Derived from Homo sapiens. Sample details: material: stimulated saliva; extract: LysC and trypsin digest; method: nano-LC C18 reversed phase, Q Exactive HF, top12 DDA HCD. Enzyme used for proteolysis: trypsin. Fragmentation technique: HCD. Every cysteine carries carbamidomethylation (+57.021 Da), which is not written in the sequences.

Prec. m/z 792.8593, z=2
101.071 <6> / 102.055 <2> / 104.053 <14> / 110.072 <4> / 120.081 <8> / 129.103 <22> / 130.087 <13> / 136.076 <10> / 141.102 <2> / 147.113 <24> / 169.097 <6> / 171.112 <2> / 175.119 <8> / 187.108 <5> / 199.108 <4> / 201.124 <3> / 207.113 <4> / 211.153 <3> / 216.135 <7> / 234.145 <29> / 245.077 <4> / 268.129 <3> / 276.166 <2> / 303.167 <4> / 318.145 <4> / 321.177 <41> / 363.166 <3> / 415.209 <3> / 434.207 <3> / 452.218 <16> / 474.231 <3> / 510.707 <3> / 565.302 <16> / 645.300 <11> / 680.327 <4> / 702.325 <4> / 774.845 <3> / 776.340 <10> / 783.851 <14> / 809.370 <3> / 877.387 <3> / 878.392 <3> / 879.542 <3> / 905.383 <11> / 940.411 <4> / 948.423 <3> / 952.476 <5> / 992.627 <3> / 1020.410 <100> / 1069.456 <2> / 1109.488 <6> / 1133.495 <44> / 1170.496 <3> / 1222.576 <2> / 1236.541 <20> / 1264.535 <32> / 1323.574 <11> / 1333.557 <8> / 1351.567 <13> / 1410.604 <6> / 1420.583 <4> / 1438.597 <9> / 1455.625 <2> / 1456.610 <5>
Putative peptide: (pyro)-QFRTEMEDLMSSK [almost certain, 99%]
Elemental formula: C66H105N17O24S2
Calculated mass: 1583.6960 Da
Error: +5.1 ppm
Matched intensity: 84%
Bond coverage: 10 of 12
Protein: Myosin-9 (MYH9, P35579)
Taxon: Homo sapiens
Measured neutral mass: 1583.704 Da
Residues whose order the peaks leave open: Q1-R3
Interpreted peaks: 101.071 = immonium Q, 102.055 = immonium E, 104.053 = immonium M, 120.081 = immonium F, 129.103 = y1-H2O, 130.087 = y1-NH3, 147.113 = y1, 216.135 = y2-H2O, 234.145 = y2, 245.077 = int(ED), 303.167 = y3-H2O, 321.177 = y3, 415.209 = b3, 434.207 = y4-H2O, 452.218 = y4, 510.707 = b8++, 565.302 = y5, 645.300 = b5, 680.327 = y6, 776.340 = b6, 783.851 = parent-H2O++, 809.370 = y7, 877.387 = a7, 878.392 = a7 isotope, 905.383 = b7, 940.411 = y8, 1020.410 = b8, 1069.456 = y9, 1133.495 = b9, 1170.496 = y10, 1236.541 = a10, 1264.535 = b10, 1323.574 = a11, 1333.557 = b11-H2O, 1351.567 = b11, 1410.604 = a12, 1420.583 = b12-H2O, 1438.597 = b12